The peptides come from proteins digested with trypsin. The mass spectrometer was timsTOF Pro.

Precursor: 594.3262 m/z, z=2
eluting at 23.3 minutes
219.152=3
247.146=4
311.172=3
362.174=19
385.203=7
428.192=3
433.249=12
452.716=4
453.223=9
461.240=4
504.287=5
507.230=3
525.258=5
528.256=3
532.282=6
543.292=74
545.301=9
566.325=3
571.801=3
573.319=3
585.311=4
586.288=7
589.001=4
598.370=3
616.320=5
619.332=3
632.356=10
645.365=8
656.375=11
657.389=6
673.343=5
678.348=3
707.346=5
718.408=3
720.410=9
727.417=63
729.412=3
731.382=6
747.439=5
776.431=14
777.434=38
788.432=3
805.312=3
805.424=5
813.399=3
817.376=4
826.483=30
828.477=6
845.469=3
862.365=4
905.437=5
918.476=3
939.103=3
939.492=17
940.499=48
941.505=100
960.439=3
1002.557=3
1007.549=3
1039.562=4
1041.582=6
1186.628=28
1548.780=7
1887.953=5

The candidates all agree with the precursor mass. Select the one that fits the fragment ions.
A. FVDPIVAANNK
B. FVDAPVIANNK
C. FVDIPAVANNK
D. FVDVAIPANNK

Best fit: D
Matched b and y ion counts: 5 for A, 4 for B, 5 for C and 10 for D.

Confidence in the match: 99%
Annotation:
mz,ion
543.29,y5
656.38,y6
727.42,y7
826.48,y8
941.51,y9
247.15,b2
362.17,b3
461.24,b4
532.28,b5
645.37,b6
219.15,a2
433.25,a4
504.29,a5